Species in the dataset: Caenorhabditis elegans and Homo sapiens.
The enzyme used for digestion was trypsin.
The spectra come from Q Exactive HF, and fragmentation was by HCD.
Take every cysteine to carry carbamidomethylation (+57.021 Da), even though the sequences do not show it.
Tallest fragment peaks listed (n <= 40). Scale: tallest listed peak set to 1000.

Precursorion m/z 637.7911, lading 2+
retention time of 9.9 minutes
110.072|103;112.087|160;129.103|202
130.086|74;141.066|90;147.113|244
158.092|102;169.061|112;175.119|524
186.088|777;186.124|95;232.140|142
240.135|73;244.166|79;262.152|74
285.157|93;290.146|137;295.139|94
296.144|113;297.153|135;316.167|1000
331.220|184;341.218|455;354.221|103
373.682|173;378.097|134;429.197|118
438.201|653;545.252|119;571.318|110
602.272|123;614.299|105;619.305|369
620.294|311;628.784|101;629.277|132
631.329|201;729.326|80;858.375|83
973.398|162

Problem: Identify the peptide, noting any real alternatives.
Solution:
1. ANVDEDGNERR | near certain

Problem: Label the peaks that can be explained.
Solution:
316.167,y5²⁺
186.088,b2
438.201,y7²⁺
175.119,y1
631.329,y5
331.220,y2
373.682,y6²⁺
973.398,y8-NH3
112.087,R-NH3 immonium
629.277,parent-NH3²⁺
602.272,y10²⁺
545.252,y9²⁺
429.197,y7-H2O²⁺
169.061,b2-NH3
614.299,y5-NH3
158.092,a2
628.784,parent-H2O²⁺
285.157,b3
858.375,y7-NH3
729.326,y6-NH3

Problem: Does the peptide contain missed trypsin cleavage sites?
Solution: The enzyme failed to cut after R10, giving a count of 1.

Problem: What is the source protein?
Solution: Protein patched homolog 1 (ptc-1, Q09614, Caenorhabditis elegans), residues 623 to 633.

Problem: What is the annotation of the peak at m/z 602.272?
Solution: m/z 602.272 represents y10²⁺, namely the last 10 residues (NVDEDGNERR), charge 2+.

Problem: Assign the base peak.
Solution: Ion y5²⁺ is the peak at m/z 316.167: the last 5 residues (GNERR), charge 2+.